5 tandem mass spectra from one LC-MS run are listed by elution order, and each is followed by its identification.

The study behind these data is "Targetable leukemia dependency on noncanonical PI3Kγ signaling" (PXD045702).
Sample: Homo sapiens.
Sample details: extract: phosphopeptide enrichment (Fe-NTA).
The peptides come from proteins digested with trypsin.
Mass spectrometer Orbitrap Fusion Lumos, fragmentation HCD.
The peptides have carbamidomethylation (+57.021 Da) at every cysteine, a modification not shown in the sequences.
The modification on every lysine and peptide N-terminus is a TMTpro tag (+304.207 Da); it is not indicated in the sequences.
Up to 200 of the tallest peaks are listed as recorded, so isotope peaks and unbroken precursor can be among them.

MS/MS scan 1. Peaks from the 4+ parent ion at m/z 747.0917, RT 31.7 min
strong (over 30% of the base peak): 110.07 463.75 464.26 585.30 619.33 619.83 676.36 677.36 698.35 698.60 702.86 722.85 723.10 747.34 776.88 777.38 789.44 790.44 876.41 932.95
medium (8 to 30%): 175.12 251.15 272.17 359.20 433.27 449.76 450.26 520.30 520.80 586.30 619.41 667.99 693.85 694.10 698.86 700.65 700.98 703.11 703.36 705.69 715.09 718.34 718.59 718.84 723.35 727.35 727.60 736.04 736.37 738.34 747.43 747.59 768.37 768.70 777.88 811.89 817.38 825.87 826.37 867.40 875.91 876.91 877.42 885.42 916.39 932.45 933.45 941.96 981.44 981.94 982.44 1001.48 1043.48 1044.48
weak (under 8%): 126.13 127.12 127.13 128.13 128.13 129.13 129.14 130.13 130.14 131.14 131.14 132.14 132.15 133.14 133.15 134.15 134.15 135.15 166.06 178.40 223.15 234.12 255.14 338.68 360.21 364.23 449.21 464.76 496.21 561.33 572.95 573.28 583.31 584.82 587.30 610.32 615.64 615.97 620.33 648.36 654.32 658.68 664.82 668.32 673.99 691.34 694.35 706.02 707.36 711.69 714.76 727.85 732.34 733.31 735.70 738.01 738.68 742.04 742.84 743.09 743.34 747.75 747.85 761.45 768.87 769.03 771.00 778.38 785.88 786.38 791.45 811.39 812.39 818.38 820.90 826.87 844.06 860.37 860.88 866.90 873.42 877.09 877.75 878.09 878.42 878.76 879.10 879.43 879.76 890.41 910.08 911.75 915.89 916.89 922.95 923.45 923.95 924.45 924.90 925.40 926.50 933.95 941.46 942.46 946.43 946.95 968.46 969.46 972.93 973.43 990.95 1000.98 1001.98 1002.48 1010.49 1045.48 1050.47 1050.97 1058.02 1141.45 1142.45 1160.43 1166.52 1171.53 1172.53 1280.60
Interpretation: QQDLHLES(ph)PQRQPEYS(ph)PESPR (confidence 0.99)
Interpreted peaks: 676.36 = b3 | 789.44 = b4 | 463.75 = b5++ | 777.38 = y13-H3PO4++ 13C | 585.30 = y5 | 110.07 = Imm-H | 619.83 = b8-H3PO4++ 13C | 677.36 = b3 13C | 464.26 = b5++ 13C | 619.33 = b8-H3PO4++ | 790.44 = b4 13C | 776.88 = y13-H3PO4++ | 359.20 = y3 | 272.17 = y2 | 777.88 = y13-H3PO4++ 13C2 | 586.30 = y5 13C | 981.94 = y16-H3PO4++ 13C | 826.37 = y13++ 13C | 520.30 = b6++ | 1043.48 = y9-H3PO4 | 433.27 = b1 | 1044.48 = y9-H3PO4 13C | 817.38 = y7-H3PO4 | 736.37 = int. PQRQPE | 520.80 = b6++ 13C | 981.44 = y16-H3PO4++ | 982.44 = y16-H3PO4++ 13C2 | 825.87 = y13++ | 175.12 = y1 | 128.13 = reporter | 620.33 = b8-H3PO4++ 13C2 | 255.14 = y2-NH3 | 923.95 = b12++ 13C2 | 925.40 = y15-H3PO4++ 13C | 130.13 = reporter | 132.14 = reporter | 826.87 = y13++ 13C2 | 134.15 = reporter | 743.09 = p-NH3++++ 13C | 133.15 = reporter | 584.82 = b7++ | 818.38 = y7-H3PO4 13C | 1141.45 = y9 | 130.14 = reporter | 131.14 = reporter | 126.13 = reporter | 464.76 = b5++ 13C2 | 133.14 = reporter | 127.12 = reporter | 923.45 = b12++ 13C | 132.15 = reporter | 654.32 = y6-H3PO4 | 129.14 = reporter | 742.84 = p-NH3++++ | 128.13 = reporter | 129.13 = reporter | 127.13 = reporter | 615.64 = b12+++ | 135.15 = reporter | 1142.45 = y9 13C | 615.97 = b12+++ 13C | 131.14 = reporter | 791.45 = b4 13C2 | 743.34 = p-NH3++++ 13C2 | 134.15 = reporter | 924.45 = b12++ 13C3 | 573.28 = b11+++ 13C | 926.50 = b5 | 924.90 = y15-H3PO4++ | 778.38 = y13-H3PO4++ 13C3 | 561.33 = b2 | 761.45 = a4 | 360.21 = y3 13C | 1171.53 = y10-H3PO4 | 1172.53 = y10-H3PO4 13C | 364.23 = int. LHL | 648.36 = a3 | 860.37 = y14-H3PO4++ | 946.43 = y8-H3PO4 | 572.95 = b11+++ | 922.95 = b12++ | 1045.48 = y9-H3PO4 13C2 | 587.30 = y5 13C2

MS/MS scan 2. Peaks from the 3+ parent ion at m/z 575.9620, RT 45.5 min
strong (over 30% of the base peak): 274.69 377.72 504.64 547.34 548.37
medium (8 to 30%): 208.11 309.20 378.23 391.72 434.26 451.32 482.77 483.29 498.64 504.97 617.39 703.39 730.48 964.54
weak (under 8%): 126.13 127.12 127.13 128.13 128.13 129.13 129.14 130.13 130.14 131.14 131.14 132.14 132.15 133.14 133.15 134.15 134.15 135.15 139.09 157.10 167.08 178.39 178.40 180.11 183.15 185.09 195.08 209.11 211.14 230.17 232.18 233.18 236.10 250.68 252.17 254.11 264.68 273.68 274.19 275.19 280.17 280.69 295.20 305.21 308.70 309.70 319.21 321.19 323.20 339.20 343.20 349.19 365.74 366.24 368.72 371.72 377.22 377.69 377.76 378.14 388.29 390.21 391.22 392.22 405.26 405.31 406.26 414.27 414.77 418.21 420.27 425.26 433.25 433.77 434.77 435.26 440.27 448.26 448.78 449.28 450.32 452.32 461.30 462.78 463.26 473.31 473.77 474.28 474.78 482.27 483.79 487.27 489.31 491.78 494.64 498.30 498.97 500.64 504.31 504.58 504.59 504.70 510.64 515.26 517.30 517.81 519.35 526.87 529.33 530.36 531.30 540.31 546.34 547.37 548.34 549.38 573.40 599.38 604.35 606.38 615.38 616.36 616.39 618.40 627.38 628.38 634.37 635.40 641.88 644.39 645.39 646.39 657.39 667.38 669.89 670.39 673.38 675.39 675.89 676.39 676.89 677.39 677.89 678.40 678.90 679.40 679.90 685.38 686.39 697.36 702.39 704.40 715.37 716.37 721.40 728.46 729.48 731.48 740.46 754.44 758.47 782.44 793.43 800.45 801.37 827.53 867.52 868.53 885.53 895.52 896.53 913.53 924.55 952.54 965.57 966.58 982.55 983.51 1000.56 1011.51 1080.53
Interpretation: ELSS(ph)PIS(ph)PK (confidence 0.99)
Interpreted peaks: 548.37 = y2 | 547.34 = b2 | 274.69 = y2++ | 703.39 = b4-H3PO4 | 451.32 = y1 | 434.26 = b1 | 730.48 = y4-H3PO4 | 617.39 = y3-H3PO4 | 309.20 = y3-H3PO4++ | 414.27 = y5-H3PO4++ | 715.37 = y3 | 634.37 = b3 | 127.12 = reporter | 519.35 = a2 | 305.21 = whole tag | 127.13 = reporter | 549.38 = y2 13C | 132.15 = reporter | 130.14 = reporter | 128.13 = reporter | 131.14 = reporter | 133.15 = reporter | 133.14 = reporter | 126.13 = reporter | 704.40 = b4-H3PO4 13C | 134.15 = reporter | 128.13 = reporter | 130.13 = reporter | 131.14 = reporter | 134.15 = reporter | 1080.53 = b7-H3PO4 | 548.34 = b2 13C | 132.14 = reporter | 129.13 = reporter | 129.14 = reporter | 365.74 = y4-H3PO4++ | 135.15 = reporter | 616.36 = b3-H2O | 275.19 = y2++ 13C | 349.19 = y3-H2O++ | 731.48 = y4-H3PO4 13C | 463.26 = y5++ | 697.36 = y3-H2O | 618.40 = y3-H3PO4 13C | 983.51 = a6 | 378.14 = int. S(ph)PI | 452.32 = y1 13C | 309.70 = y3-H3PO4++ 13C | 414.77 = y5-H3PO4++ 13C | 406.26 = a1 | 435.26 = b1 13C | 827.53 = y5-H3PO4 | 529.33 = b2-H2O | 1011.51 = b6 | 913.53 = b6-H3PO4 | 800.45 = b5-H3PO4 | 716.37 = y3 13C | 530.36 = y2-H2O | 606.38 = a3 | 801.37 = b4 | 366.24 = y4-H3PO4++ 13C

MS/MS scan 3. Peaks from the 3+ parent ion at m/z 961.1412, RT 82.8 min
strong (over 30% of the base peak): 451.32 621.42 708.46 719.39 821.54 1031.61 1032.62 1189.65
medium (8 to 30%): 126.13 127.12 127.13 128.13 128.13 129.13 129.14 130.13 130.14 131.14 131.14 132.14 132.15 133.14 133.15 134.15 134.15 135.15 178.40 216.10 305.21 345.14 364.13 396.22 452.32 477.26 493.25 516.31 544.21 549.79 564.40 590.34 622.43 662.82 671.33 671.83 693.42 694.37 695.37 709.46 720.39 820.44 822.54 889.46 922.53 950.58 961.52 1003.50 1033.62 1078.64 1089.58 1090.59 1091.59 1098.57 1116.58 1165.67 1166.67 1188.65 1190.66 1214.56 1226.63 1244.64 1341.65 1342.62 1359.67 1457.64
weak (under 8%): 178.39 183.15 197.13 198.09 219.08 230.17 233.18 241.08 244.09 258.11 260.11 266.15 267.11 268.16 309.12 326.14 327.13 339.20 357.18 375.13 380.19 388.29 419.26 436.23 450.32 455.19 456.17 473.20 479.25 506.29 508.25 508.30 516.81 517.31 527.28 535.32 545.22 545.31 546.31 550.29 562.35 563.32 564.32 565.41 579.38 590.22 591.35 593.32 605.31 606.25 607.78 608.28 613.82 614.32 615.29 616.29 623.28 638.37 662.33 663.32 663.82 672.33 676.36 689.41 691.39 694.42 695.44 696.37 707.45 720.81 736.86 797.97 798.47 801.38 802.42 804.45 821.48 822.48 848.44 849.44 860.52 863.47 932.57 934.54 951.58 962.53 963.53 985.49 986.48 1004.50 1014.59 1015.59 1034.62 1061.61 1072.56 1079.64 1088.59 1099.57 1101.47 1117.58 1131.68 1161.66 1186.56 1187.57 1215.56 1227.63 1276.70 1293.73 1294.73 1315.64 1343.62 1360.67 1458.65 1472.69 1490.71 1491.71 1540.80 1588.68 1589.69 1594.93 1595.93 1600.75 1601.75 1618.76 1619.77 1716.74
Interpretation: GDLETS(ph)NLQDMQSQEISGLK (confidence 0.98)
Interpreted peaks: 708.46 = y4 | 451.32 = y1 | 719.39 = b4 | 621.42 = y3 | 821.54 = y5 | 709.46 = y4 13C | 564.40 = y2 | 1165.67 = y8 | 132.15 = reporter | 950.58 = y6 | 131.14 = reporter | 128.13 = reporter | 135.15 = reporter | 130.14 = reporter | 132.14 = reporter | 590.34 = b3 | 129.14 = reporter | 1003.50 = b7-H3PO4 | 127.13 = reporter | 130.13 = reporter | 1214.56 = b8 | 133.14 = reporter | 128.13 = reporter | 131.14 = reporter | 134.15 = reporter | 126.13 = reporter | 133.15 = reporter | 129.13 = reporter | 134.15 = reporter | 720.39 = b4 13C | 889.46 = b6-H3PO4 | 127.12 = reporter | 216.10 = int. QS | 820.44 = b5 | 477.26 = b2 | 452.32 = y1 13C | 1359.67 = b10-H3PO4 | 622.43 = y3 13C | 1116.58 = b8-H3PO4 | 1078.64 = y7 | 345.14 = int. SQE | 1457.64 = b10 | 822.54 = y5 13C | 1342.62 = b9 | 1166.67 = y8 13C | 1244.64 = b9-H3PO4 | 305.21 = whole tag | 1004.50 = b7-H3PO4 13C | 258.11 = int. QE | 1360.67 = b10-H3PO4 13C | 1490.71 = b11-H3PO4 | 951.58 = y6 13C | 1588.68 = b11 | 375.13 = int. QDM | 1101.47 = b7 | 1458.65 = b10 13C | 1343.62 = b9 13C | 932.57 = y6-H2O | 244.09 = int. QD | 1215.56 = b8 13C | 1293.73 = y9 | 565.41 = y2 13C | 357.18 = int. LQD | 1716.74 = b12 | 260.11 = int. MQ | 1589.69 = b11 13C | 327.13 = int. SQE-H2O | 1061.61 = y7-NH3 | 198.09 = int. QS-H2O | 1491.71 = b11-H3PO4 13C | 691.39 = a4 | 1618.76 = b12-H3PO4 | 591.35 = b3 13C | 1294.73 = y9 13C | 473.20 = int. QSQE | 1187.57 = a8 13C | 1276.70 = y9-NH3 | 802.42 = b5-H2O | 1079.64 = y7 13C | 1117.58 = b8-H3PO4 13C | 1186.56 = a8 | 638.37 = y9-H2O++ | 562.35 = a3 | 1619.77 = b12-H3PO4 13C

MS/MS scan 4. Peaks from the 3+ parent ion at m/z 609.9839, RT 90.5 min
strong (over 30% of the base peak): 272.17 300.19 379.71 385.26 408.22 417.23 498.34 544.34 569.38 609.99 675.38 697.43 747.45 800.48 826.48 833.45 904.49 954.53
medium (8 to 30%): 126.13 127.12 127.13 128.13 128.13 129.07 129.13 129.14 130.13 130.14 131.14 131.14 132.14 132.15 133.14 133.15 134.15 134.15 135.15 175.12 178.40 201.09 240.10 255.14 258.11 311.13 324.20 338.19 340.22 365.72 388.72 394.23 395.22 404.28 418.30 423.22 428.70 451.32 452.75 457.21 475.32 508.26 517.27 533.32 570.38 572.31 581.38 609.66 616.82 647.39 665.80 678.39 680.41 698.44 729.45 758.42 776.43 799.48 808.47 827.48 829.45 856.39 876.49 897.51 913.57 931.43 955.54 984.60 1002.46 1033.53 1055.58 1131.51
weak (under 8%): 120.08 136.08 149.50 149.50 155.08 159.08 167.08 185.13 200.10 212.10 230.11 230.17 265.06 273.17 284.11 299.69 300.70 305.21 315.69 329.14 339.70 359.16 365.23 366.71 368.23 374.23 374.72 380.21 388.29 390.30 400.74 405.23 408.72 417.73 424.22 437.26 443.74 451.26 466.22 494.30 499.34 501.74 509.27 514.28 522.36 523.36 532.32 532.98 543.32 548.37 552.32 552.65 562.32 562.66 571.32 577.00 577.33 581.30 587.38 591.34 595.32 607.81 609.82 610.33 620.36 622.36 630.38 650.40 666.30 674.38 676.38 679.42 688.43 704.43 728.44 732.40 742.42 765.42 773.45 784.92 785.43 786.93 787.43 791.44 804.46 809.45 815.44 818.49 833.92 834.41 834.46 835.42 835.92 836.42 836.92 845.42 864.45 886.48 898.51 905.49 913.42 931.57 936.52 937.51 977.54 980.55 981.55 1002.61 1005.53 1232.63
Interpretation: IGS(ph)MTGAEQALLPR (confidence 0.99)
Interpreted peaks: 272.17 = y2 | 569.38 = y5 | 697.43 = y6 | 498.34 = y4 | 385.26 = y3 | 826.48 = y7 | 954.53 = y9 | 675.38 = b4-H3PO4 | 833.45 = b6-H3PO4 | 904.49 = b7-H3PO4 | 544.34 = b3-H3PO4 | 418.30 = b1 | 776.43 = b5-H3PO4 | 255.14 = y2-NH3 | 897.51 = y8 | 1033.53 = b8-H3PO4 | 175.12 = y1 | 680.41 = y6-NH3 | 240.10 = int. EQ-H2O | 258.11 = int. EQ | 808.47 = y7-H2O | 856.39 = b5-H2O | 1002.46 = b7 | 134.15 = reporter | 132.14 = reporter | 1055.58 = y10 | 130.13 = reporter | 132.15 = reporter | 133.14 = reporter | 130.14 = reporter | 131.14 = reporter | 129.07 = int. GA | 128.13 = reporter | 131.14 = reporter | 135.15 = reporter | 129.13 = reporter | 475.32 = b2 | 133.15 = reporter | 1131.51 = b8 | 955.54 = y9 13C | 201.09 = int. AE | 827.48 = y7 13C | 129.14 = reporter | 128.13 = reporter | 698.44 = y6 13C | 127.13 = reporter | 570.38 = y5 13C | 311.13 = int. AEQ-H2O | 931.43 = b6 | 127.12 = reporter | 134.15 = reporter | 126.13 = reporter | 305.21 = whole tag | 329.14 = int. AEQ | 200.10 = int. QA | 809.45 = y7-NH3 | 499.34 = y4 13C | 390.30 = a1 | 913.42 = b6-H2O | 368.23 = y3-NH3 | 905.49 = b7-H3PO4 13C | 159.08 = int. TG | 676.38 = b4-H3PO4 13C | 230.11 = int. TGA | 405.23 = y7-NH3++ | 359.16 = int. TGAE | 834.46 = b6-H3PO4 13C | 937.51 = y9-NH3 | 1232.63 = b10-H3PO4 | 936.52 = y9-H2O | 898.51 = y8 13C | 273.17 = y2 13C | 212.10 = int. TGA-H2O | 185.13 = int. AL

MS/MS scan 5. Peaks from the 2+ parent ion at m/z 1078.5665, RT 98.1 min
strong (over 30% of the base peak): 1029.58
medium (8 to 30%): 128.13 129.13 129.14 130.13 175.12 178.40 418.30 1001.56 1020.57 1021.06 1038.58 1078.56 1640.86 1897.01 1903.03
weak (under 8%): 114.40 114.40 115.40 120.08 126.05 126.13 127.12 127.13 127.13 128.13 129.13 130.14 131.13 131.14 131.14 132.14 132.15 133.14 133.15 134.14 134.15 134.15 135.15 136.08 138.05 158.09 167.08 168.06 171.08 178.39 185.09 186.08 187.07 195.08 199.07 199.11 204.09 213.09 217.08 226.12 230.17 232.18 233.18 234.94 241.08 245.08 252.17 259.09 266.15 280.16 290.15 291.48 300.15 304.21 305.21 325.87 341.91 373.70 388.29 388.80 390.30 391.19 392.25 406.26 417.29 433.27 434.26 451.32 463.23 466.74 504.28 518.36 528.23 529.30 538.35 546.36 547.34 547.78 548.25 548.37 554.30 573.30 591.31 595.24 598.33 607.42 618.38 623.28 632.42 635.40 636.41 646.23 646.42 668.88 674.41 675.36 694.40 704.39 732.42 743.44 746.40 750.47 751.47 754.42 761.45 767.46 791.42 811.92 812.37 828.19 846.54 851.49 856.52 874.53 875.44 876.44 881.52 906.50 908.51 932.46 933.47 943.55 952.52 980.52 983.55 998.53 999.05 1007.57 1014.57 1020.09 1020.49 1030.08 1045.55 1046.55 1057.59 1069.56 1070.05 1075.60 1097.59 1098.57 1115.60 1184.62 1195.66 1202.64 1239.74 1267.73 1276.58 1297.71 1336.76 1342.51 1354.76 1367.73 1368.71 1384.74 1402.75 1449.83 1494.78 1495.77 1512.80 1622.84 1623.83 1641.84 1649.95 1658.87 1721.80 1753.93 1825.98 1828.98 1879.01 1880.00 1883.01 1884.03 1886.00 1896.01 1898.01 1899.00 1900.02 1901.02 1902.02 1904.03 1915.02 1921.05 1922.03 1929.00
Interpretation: IQQSLS(ph)NPLSISLTDR (confidence 0.99)
Interpreted peaks: 1029.58 = p-H3PO4++ | 418.30 = b1 | 175.12 = y1 | 1001.56 = y9 | 1078.56 = p++ | 1640.86 = y15-H3PO4 | 130.13 = reporter | 129.13 = reporter | 128.13 = reporter | 129.14 = reporter | 132.15 = reporter | 1115.60 = y10 | 133.14 = reporter | 134.15 = reporter | 133.15 = reporter | 130.14 = reporter | 127.13 = reporter | 1057.59 = b7-H3PO4 | 131.14 = reporter | 135.15 = reporter | 126.13 = reporter | 131.14 = reporter | 134.15 = reporter | 132.14 = reporter | 128.13 = reporter | 1384.74 = y13-H3PO4 | 1184.62 = y11-H3PO4 | 591.31 = y5 | 305.21 = whole tag | 127.12 = reporter | 674.41 = b3 | 390.30 = a1 | 943.55 = b6-H3PO4 | 546.36 = b2 | 1297.71 = y12-H3PO4 | 1030.08 = p-H3PO4++ 13C | 1512.80 = y14-H3PO4 | 761.45 = b4 | 791.42 = y7 | 874.53 = b5 | 1267.73 = b9-H3PO4 | 1884.03 = b15-H3PO4 | 1069.56 = p-H2O++ | 704.39 = y6 | 391.19 = y3 | 983.55 = y9-H2O | 504.28 = y4 | 856.52 = b5-H2O | 1098.57 = y10-NH3 | 1721.80 = y15-NH3 | 1354.76 = b10-H3PO4 | 290.15 = y2 | 846.54 = a5 | 518.36 = a2 | 158.09 = y1-NH3 | 217.08 = int. TD | 743.44 = b4-H2O | 646.42 = a3 | 573.30 = y5-H2O | 131.13 = reporter | 1097.59 = y10-H2O | 199.07 = int. TD-H2O | 134.14 = reporter | 127.13 = reporter | 129.13 = reporter